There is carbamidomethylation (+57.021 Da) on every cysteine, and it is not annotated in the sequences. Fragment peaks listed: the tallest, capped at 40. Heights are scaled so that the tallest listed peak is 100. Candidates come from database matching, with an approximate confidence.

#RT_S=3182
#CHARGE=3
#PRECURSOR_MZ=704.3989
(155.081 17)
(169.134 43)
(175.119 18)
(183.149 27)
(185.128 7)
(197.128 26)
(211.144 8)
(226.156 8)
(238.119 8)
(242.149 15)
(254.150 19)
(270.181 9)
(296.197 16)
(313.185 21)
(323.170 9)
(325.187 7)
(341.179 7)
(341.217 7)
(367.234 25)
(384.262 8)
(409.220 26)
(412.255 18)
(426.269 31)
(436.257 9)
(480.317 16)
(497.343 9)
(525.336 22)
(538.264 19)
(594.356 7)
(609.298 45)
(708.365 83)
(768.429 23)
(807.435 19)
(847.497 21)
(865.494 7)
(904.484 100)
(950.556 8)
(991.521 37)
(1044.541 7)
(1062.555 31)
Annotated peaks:
y1 +R	175.119
y3 +YA	409.220
y4 +E	538.264
y5 +A	609.298
y6 +V	708.365
y7 +V	807.435
y8 +P	904.484
y9 +S	991.521
y10 +A	1062.555
b3 +VGL	270.181
b4 +A	341.217
b5 +A	412.255
b6 +L	525.336
y10-H2O	1044.541
b10-H2O	847.497
a5	384.262
a6	497.343
internal-PG	155.081
internal-PV-CO	169.134
internal-LP-CO	183.149
internal-LA	185.128
internal-PV	197.128
internal-LP	211.144
internal-GLA	242.149
internal-PGV	254.150
internal-PVV	296.197
internal-GLAA	313.185
internal-PGVS	341.179
internal-LPGV	367.234
Top candidate: VGLAALPGVSLAASPVVAEYAR
Conf.: firm
Alternatives: none
Mods: none | Precursor error: -1.8 ppm | Intensity explained: 84% | Protein match: Lck-interacting transmembrane adapter 1 (LIME1, Q9H400) | Protein positions: 148-169 | Species: Homo sapiens | Order not shown by the fragments: V1-L3, P7-A12, Y20-A21

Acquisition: The sample was obtained from Homo sapiens. Fragmentation type: HCD.